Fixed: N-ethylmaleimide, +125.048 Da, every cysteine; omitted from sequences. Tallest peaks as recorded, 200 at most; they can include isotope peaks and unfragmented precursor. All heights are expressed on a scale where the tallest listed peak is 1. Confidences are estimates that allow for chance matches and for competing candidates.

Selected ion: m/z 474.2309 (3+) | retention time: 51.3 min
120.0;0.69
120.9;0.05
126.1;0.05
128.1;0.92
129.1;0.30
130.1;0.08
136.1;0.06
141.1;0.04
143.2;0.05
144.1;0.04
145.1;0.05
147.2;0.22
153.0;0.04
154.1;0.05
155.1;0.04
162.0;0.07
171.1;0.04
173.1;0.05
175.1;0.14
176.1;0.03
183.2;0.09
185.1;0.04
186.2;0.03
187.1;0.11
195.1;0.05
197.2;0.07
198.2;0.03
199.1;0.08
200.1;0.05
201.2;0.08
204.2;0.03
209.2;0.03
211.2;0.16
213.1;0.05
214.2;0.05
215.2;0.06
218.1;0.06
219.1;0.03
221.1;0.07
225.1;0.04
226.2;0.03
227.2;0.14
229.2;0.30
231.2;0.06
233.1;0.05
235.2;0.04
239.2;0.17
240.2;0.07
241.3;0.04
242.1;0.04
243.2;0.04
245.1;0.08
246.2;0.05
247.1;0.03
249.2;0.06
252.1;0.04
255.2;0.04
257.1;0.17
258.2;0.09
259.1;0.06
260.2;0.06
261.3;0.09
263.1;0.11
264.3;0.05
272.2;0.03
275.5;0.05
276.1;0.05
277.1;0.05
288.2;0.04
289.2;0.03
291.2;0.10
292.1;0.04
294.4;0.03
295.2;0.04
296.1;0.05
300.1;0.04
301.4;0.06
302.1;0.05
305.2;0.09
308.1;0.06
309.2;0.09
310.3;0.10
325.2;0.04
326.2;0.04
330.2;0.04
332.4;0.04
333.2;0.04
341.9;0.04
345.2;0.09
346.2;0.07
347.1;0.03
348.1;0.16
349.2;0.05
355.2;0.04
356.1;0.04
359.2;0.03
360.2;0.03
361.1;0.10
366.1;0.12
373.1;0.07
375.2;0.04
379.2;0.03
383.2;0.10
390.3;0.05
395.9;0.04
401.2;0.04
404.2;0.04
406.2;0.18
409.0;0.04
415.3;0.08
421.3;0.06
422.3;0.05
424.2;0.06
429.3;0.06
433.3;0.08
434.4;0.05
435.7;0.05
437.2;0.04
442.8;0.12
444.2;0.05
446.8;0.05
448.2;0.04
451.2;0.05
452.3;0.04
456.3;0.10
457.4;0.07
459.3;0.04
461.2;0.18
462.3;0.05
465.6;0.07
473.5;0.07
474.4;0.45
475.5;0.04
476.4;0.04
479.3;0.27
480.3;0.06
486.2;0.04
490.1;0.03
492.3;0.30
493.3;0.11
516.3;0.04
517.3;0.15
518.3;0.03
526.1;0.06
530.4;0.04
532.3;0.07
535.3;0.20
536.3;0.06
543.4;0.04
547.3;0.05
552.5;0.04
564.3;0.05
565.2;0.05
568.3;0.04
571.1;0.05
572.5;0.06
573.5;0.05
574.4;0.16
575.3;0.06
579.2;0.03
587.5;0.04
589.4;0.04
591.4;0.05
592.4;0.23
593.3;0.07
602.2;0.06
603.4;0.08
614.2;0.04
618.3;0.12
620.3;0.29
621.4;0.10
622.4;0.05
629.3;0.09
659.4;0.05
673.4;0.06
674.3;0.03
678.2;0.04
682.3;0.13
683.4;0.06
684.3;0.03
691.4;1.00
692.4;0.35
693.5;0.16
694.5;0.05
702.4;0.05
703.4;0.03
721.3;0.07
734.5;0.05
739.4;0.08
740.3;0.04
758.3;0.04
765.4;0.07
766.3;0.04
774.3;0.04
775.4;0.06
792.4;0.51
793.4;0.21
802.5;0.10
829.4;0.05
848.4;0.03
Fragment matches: y(1) 147.2, y(2) 218.1, y(3) 305.2, y(4) 406.2, y(5) 535.3, y(6) 682.3, y(7) 829.4, b(2) 309.2, b(3) 366.1, b(4) 479.3, b(5) 592.4, b(6) 739.4, y(2)-NH3 201.2, y(5)-H2O 517.3, b(2)-H2O 291.2, b(3)-H2O 348.1, F immonium 120.0, b(4) M+1 480.3, y(5) M+1 536.3, b(5) M+1 593.3, y(6) M+1 683.4, b(6) M+1 740.3
Putative peptide: [Acetyl]-EHGLIFM[Oxidation]ETSAK
How sure: 0.85
Modifications: acetylation on the N-terminus and oxidation on M7; Theoretical neutral mass: 1419.6704 Da; Error: +0.3 ppm; Matched intensity: 18%; Precursor neutral mass: 1419.671 Da

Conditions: Species listed for the study: Homo sapiens and Mus musculus. In situ TCA precipitation, lysis with NEM thiol blocking, acetone re-precipitation, in-gel trypsin digestion; C18 nanoLC 130-min gradient, Orbitrap Fusion Lumos with FAIMS (-40/-55/-70 V), DDA with HCD and ion-trap MS2. Conditions of this sample: extract: in-gel tryptic digest. Protease used: trypsin. Instrument used: Orbitrap Fusion Lumos. Fragmentation used: HCD. MS2 resolution: low (0.5 m/z tolerance).